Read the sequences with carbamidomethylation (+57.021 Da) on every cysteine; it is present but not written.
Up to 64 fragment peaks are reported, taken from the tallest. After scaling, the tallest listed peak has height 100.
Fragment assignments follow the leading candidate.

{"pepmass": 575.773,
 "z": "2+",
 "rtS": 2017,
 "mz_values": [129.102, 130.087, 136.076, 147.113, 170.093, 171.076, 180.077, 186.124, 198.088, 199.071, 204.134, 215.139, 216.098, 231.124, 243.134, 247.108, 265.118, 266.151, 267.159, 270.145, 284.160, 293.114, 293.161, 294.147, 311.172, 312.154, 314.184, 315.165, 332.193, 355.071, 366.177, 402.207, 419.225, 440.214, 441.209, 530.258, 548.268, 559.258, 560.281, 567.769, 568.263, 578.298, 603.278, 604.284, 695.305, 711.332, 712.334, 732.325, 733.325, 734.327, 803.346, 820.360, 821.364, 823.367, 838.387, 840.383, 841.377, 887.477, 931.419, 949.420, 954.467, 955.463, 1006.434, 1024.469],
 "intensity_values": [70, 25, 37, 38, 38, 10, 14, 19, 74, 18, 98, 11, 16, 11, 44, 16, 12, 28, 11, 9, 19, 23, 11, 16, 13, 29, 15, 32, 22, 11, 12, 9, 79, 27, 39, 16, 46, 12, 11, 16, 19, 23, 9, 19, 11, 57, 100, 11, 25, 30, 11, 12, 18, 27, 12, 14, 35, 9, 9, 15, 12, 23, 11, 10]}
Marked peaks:
129.102,y1-H2O
130.087,y1-NH3
136.076,imm(Y)
147.113,y1
170.093,a2
180.077,b2-H2O
186.124,y2-H2O
198.088,b2
204.134,y2
215.139,internal LE-CO
216.098,internal SQ
243.134,internal LE
265.118,internal EY-CO
293.114,internal EY
293.161,b3-H2O
294.147,b3-NH3
311.172,b3
312.154,internal S[-18.0106]LE
314.184,y3-H2O
315.165,y3-NH3
332.193,y3
419.225,y4
440.214,b4
530.258,y5-H2O
548.268,y5
603.278,b5
711.332,y6
732.325,b6
Assignment: QS[-18.0106]LEYESQGK - 0.75
Observed mass: 1149.531 Da

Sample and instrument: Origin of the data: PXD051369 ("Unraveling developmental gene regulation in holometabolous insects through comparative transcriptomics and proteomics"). The sample analysed here came from Bombyx mori. Conditions of this sample: material: whole animal; time: egg, freshly laid (white); stage: egg. Proteolytic enzyme: trypsin. The spectra come from Orbitrap Exploris 480, and fragmentation was by HCD.